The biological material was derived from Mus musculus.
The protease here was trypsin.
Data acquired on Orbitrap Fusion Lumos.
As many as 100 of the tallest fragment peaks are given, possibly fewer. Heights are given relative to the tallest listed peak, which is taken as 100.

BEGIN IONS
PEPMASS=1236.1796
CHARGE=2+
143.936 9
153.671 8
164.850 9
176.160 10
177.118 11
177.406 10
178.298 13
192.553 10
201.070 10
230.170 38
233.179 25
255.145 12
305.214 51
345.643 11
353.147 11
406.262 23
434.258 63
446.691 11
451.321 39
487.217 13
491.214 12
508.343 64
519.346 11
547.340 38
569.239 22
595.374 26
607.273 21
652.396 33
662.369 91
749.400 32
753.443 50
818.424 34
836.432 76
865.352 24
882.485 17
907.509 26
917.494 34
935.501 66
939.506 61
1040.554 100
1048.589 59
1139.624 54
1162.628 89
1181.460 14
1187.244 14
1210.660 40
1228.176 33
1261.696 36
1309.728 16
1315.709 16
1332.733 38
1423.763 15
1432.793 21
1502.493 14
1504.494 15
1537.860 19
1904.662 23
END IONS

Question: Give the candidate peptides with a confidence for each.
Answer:
  [TMTpro]-EIDSSVLNVAVTGETGSGK[TMTpro] (0.99)

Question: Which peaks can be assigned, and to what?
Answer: 305.214 = whole tag, 406.262 = a1, 434.258 = b1, 451.321 = y1, 508.343 = y2, 519.346 = a2, 547.340 = b2, 595.374 = y3, 652.396 = y4, 662.369 = b3, 749.400 = b4, 753.443 = y5, 818.424 = b5-H2O, 836.432 = b5, 882.485 = y6, 907.509 = a6, 917.494 = b6-H2O, 935.501 = b6, 939.506 = y7, 1040.554 = y8, 1048.589 = b7, 1139.624 = y9, 1162.628 = b8, 1210.660 = y10, 1261.696 = b9, 1309.728 = y11, 1315.709 = b10-NH3, 1332.733 = b10, 1423.763 = y12

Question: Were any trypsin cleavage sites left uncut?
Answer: None were missed.